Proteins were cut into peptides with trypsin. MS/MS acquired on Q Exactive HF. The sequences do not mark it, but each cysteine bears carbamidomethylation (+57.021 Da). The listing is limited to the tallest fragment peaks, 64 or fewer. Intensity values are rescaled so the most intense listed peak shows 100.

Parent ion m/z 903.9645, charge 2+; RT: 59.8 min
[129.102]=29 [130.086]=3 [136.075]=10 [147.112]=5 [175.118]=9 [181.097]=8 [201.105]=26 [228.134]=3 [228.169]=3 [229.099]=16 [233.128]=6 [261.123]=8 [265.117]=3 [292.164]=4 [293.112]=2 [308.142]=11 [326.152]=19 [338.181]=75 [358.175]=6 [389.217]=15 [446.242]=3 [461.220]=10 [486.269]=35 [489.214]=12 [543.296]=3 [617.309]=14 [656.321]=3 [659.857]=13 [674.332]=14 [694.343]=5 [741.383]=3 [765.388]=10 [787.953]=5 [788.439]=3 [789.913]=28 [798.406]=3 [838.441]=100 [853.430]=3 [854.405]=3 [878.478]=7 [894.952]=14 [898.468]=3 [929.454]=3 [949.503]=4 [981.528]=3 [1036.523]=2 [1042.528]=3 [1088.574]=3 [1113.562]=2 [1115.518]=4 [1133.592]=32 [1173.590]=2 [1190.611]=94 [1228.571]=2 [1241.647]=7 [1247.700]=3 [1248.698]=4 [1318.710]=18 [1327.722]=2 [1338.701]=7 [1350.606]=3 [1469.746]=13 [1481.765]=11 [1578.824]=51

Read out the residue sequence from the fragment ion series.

The neutral mass of the precursor (m/z 903.9645, 2+) is 1805.914 Da.

The y series is read from the C-terminus and starts from water plus a proton (19.018):
y1 175.118: +156.100 = R
y2 338.181: +163.063 = Y
y 694.343: +356.162 = a gap, left open
y 765.388: +71.045 = A
y 878.478: +113.090 = L/I
y 949.503: +71.025 = A
y 1036.523: +87.020 = S
y 1133.592: +97.069 = P
y 1190.611: +57.019 = G
y 1318.710: +128.099 = K
y 1481.765: +163.055 = Y
y 1578.824: +97.059 = P
The gap from the last y ion to the whole peptide (MH+) is 228.10, which corresponds to possibly D + L/I, or E + V, or M + P, or N + N (order not shown)

The b series is read from the N-terminus and starts from a proton (1.007):
b2 229.099: +228.092 = possibly D + L/I, or E + V, or M + P, or N + N (order not shown)
b3 326.152: +97.053 = P
b4 489.214: +163.062 = Y
b5 617.309: +128.095 = K
b6 674.332: +57.023 = G
b 929.454: +255.122 = a gap, left open
b 1042.528: +113.074 = L/I
b 1113.562: +71.034 = A
b 1469.746: +356.184 = a gap, left open
From: last b ion; to: whole peptide (MH+ - H2O); difference: 319.17 = possibly R + Y (order not shown)

These singly charged ions give only part of the sequence: [228.092]PYKGPSALA[356.184]YR. Mass does not tell L from I, so L stands for either.

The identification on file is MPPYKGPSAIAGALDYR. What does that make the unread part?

The gap of 228.092 is MP, calculated 228.093.
The gap of 356.184 is GALD, calculated 356.170.
Total: 1805.913 Da calculated, 1805.914 Da from the precursor.

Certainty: near certain
Assigned peaks: 175.118 (y1) | 338.181 (y2) | 694.343 (y6) | 765.388 (y7) | 878.478 (y8) | 949.503 (y9) | 1036.523 (y10) | 1133.592 (y11) | 1190.611 (y12) | 1318.710 (y13) | 659.857 (y13 2+) | 1481.765 (y14) | 741.383 (y14 2+) | 1578.824 (y15) | 789.913 (y15 2+) | 838.441 (y16 2+) | 229.099 (b2) | 326.152 (b3) | 489.214 (b4) | 617.309 (b5) | 674.332 (b6) | 929.454 (b9) | 1042.528 (b10) | 1113.562 (b11) | 1241.647 (b13) | 1469.746 (b15) | 1173.590 (y12-NH3) | 308.142 (b3-H2O) | 656.321 (b6-H2O) | 201.105 (a2) | 461.220 (a4) | 894.952 (precursor-H2O 2+) | 233.128 (internal PY-CO) | 261.123 (internal PY) | 292.164 (internal YK) | 358.175 (internal PPY) | 389.217 (internal PYK) | 486.269 (internal PPYK) | 136.075 (immonium Y)